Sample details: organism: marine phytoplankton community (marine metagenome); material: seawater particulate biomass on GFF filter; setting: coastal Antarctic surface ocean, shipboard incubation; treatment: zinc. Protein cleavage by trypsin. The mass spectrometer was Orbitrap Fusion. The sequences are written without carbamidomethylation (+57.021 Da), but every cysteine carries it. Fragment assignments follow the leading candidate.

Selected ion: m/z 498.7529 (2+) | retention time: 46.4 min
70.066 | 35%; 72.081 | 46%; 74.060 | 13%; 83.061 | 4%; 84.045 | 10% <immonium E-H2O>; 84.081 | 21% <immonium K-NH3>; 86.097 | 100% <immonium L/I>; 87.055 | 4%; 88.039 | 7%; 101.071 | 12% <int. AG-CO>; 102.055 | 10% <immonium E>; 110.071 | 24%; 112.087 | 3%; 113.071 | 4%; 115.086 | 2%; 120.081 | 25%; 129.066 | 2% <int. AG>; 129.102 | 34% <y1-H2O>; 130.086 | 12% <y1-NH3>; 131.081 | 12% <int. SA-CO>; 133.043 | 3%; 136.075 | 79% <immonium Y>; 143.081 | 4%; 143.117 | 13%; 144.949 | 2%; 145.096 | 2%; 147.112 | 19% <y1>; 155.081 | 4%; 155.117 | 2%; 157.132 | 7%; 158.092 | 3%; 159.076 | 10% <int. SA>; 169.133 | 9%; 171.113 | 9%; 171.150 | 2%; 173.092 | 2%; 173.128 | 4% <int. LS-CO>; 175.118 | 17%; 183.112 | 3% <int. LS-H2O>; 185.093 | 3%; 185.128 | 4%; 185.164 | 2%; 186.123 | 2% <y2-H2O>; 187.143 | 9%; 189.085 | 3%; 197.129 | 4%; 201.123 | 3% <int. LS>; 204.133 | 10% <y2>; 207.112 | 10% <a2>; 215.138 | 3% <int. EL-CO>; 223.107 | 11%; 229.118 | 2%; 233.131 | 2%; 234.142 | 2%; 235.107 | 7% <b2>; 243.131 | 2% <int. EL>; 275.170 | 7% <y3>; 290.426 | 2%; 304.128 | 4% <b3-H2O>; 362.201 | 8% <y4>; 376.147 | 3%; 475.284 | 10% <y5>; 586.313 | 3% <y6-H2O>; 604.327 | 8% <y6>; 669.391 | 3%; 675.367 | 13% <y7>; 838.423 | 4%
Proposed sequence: AYSAELSAGK (prob. 99%)
Modifications: none | Formula: C43H69N11O16 | Theoretical neutral mass: 995.4924 Da | Bonds covered: 8 of 9 | Precursor neutral mass: 995.491 Da | Order taken from the database: A1-Y2